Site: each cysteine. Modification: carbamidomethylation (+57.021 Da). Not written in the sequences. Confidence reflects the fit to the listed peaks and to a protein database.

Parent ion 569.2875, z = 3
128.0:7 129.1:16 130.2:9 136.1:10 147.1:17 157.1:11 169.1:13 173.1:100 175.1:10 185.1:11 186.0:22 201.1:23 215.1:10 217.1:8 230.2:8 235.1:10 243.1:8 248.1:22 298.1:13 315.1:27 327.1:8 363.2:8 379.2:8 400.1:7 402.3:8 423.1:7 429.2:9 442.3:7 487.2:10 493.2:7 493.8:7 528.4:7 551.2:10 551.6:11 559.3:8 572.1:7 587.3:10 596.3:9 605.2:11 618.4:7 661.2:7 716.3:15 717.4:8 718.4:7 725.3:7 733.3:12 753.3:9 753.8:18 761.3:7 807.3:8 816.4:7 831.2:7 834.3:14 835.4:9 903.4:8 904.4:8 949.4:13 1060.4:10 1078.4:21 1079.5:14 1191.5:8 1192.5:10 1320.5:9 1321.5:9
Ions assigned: y1 at 147.1, y2 at 248.1, y3 at 363.2, y5 at 605.2, y6 at 733.3, y7 at 834.3, y8 at 949.4, y9 at 1078.4, y10 at 1191.5, y10++ at 596.3, y11 at 1320.5, y11++ at 661.2, y12++ at 725.3, y13++ at 753.8, b2 at 201.1, b7++ at 379.2, b10++ at 551.6, y1-H2O at 129.1, y7-H2O at 816.4, y9-H2O at 1060.4, a2 at 173.1, a3 or y2-H2O at 230.2, b9++ or a5 at 487.2, y10-H2O++ or y5-H2O at 587.3, y7 13C at 835.4, y9 13C at 1079.5
Best match: SIGQEIEDTKIEDTK - 99%
Mods: none | Elemental formula: C71H120N18O30 | Monoisotopic mass: 1704.8418 Da | Precursor mass error: -0.6 ppm | Backbone bonds with an ion: 12 of 14 | From protein: Glutamate--tRNA ligase (gltX, Q119Z5) | Location: 477-491 | Species: Trichodesmium erythraeum | Precursor neutral mass: 1704.841 Da | Residues the ladder does not order: S1-I2, I11-E12

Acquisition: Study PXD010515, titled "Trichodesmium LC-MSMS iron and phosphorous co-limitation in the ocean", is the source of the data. Biological source: Trichodesmium erythraeum IMS101. Recorded for this sample: strain: IMS101. Peptides were generated by digestion with trypsin. MS/MS acquired on Orbitrap Fusion. Fragment masses are of low resolution, good to about 0.5 m/z.